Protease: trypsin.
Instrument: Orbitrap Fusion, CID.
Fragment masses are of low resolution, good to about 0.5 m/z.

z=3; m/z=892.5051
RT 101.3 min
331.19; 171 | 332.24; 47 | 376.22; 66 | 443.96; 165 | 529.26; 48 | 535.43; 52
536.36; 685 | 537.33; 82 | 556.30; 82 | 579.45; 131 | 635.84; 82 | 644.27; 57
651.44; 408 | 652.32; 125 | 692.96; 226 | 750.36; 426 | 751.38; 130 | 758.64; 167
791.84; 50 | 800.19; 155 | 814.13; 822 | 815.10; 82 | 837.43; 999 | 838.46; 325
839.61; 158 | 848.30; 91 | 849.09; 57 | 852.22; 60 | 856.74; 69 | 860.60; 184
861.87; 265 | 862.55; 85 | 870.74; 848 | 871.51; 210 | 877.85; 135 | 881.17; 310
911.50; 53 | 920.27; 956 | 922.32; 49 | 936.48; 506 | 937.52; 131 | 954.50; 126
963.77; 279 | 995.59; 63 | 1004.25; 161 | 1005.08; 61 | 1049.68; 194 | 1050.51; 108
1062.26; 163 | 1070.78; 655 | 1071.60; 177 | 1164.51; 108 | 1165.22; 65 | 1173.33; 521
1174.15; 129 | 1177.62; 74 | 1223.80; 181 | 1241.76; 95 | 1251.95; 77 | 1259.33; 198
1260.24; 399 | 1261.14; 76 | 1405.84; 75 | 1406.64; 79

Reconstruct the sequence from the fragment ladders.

The 3+ precursor ion, m/z 892.5051, has neutral mass 2674.493 Da.

Reading from the C-terminal end, the y series starts at water plus a proton (19.018):
y1 376.22: +357.20 = K(+229.16)
y2 536.36: +160.14 = C(+57.02)
y3 651.44: +115.08 = D
y4 750.36: +98.92 = V
y5 837.43: +87.07 = S
y6 936.48: +99.05 = V
y7 1049.68: +113.20 = L/I
y8 1177.62: +127.94 = Q
y10 1405.84: +228.22 = possibly D + L/I, or E + V, or M + P, or N + N (order not shown)
Whole peptide (MH+) minus the last y ion: 1269.66 = an unassigned stretch

b series from the N-terminal end, starting value H+ (1.007):
b1 331.19: +330.18 = T with the terminal +229.16
b3 529.26: +198.07 = possibly P + T, or V + V (order not shown)

Across the two ladders, b 529.26 to the complement of y 1405.84: 741.41 = an unassigned stretch

Sequence with mass gaps: [+229.1629]-T[198.07][741.41][228.22]QLVSVDC[+57.0215]K[+229.1629]. I and L are not distinguished.

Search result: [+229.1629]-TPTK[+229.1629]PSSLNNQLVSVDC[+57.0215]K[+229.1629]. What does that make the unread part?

The gap of 198.07 is PT, calculated 198.100.
The gap of 741.41 is K[+229.1629]PSSL, calculated 741.459.
The gap of 228.22 is NN, calculated 228.086.
Its calculated mass is 2674.493 Da, and the precursor gives 2674.493.

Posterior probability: 0.99
Peak labels: b1 331.19, y1 376.22, b4^2 443.96, b3 529.26, y2 536.36, y2 isotope 537.33, b7^2 579.45, b8^2 635.84, y3 651.44, y3 isotope 652.32, b9^2 692.96, y4 750.36, y4 isotope 751.38, b11^2 814.13, y5 837.43, y5 isotope 838.46, b12-18^2 or b12-17^2 861.87, b12^2 870.74, b13^2 920.27, y6 936.48, y6 isotope 937.52, b14-18^2 954.50, b14^2 963.77, b15-18^2 1004.25, y7 1049.68, y7 isotope 1050.51, b6 or b16^2 1070.78, y17^2 1173.33, y8 1177.62, y10 1405.84